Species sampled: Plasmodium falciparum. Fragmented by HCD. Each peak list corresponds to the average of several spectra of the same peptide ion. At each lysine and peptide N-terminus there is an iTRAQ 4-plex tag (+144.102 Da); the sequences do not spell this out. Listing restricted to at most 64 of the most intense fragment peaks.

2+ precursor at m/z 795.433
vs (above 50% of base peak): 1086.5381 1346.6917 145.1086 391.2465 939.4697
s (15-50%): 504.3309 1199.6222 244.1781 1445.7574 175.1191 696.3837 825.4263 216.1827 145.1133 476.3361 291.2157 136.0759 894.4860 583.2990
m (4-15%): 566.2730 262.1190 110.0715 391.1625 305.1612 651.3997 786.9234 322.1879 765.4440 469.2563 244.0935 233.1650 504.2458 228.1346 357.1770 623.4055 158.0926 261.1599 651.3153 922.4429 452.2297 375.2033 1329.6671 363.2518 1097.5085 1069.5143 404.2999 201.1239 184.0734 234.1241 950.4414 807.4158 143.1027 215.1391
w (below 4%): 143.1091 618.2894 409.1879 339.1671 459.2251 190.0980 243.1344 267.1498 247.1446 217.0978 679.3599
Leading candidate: VFIFNEINFFR
Posterior probability: 0.99
Mods: only the fixed ones | Calculated mass: 1588.8524 Da | Explained intensity: 83% | Stretches of unproven order: none
Assigned peaks: 145.11 (cleaved tag); 158.09 (y1-NH3+); 175.12 (y1+); 215.14 (internal-EI-CO); 216.18 (a1+); 228.13 (internal-IN); 233.17 (internal-FI-CO); 234.12 (internal-FN-CO); 243.13 (internal-EI); 244.09 (internal-NE); 244.18 (b1+); 261.16 (internal-FI); 262.12 (internal-FN); 305.16 (y2-NH3+); 322.19 (y2+); 339.17 (internal-NEI-H2O); 357.18 (internal-NEI); 363.25 (a2+); 375.20 (internal-IFN); 391.16 (internal-FNE); 391.25 (b2+); 409.19 (internal-NFF); 452.23 (y3-NH3+); 469.26 (y3+); 476.34 (a3+); 504.25 (internal-IFNE); 504.33 (b3+); 566.27 (y4-NH3+); 583.30 (y4+); 623.41 (a4+); 651.40 (b4+); 679.36 (y5-NH3+); 696.38 (y5+); 765.44 (b5+); 786.92 (prec-NH3++); 807.42 (y6-H2O+); 825.43 (y6+); 894.49 (b6+); 922.44 (y7-NH3+); 939.47 (y7+); 1069.51 (y8-NH3+); 1086.54 (y8+); 1199.62 (y9+); 1329.67 (y10-NH3+); 1346.69 (y10+)